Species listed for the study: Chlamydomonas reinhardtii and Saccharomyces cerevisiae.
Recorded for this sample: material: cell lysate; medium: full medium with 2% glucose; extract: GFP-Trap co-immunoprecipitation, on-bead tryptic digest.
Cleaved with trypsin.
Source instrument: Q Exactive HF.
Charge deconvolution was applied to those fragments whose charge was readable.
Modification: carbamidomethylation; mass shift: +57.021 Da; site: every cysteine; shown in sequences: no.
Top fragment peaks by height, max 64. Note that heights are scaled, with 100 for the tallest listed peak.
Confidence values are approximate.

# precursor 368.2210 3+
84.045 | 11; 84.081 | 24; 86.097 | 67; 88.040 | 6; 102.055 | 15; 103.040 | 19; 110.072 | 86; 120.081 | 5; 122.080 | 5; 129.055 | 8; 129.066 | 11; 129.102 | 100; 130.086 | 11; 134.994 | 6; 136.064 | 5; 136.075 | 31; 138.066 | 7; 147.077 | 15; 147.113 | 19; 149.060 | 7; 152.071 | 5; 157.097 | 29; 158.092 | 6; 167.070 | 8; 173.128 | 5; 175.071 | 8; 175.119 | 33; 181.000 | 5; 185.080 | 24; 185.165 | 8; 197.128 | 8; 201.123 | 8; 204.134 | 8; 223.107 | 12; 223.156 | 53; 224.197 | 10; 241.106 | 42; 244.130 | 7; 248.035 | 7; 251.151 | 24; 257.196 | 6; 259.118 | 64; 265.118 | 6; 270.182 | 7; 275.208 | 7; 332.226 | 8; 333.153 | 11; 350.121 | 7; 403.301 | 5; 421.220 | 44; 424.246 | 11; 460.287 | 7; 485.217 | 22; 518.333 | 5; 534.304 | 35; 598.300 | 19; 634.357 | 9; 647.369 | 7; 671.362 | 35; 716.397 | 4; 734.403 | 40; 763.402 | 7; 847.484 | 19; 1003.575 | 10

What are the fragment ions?
84.05 (imm(E-H2O)); 84.08 (imm(K-NH3)); 86.10 (imm(L/I)); 88.04 (imm(D)); 102.06 (imm(E)); 129.10 (a2+); 130.09 (y1-NH3+); 147.11 (y1+); 157.10 (b2+); 251.15 (y4-NH3++); 257.20 (y2-H2O+); 270.18 (int(GVL)); 275.21 (y2+); 403.30 (y3+); 424.25 (y7++); 518.33 (y4+); 647.37 (y5+); 716.40 (y6-H2O+); 734.40 (y6+); 847.48 (y7+); 1003.58 (y9+)

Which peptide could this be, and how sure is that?
VGVLSEDKKK
Estimated confidence: confident

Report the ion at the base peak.
The annotation at m/z 129.102 is a2+, which stands for the first 2 residues (VG), charge 1+, minus CO.

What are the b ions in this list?
b2.

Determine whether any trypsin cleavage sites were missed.
The missed-cleavage count is 2, with no cut after K8 and K9.

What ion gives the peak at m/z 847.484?
m/z 847.484 is identified as y7+, representing the last 7 residues (LSEDKKK), charge 1+.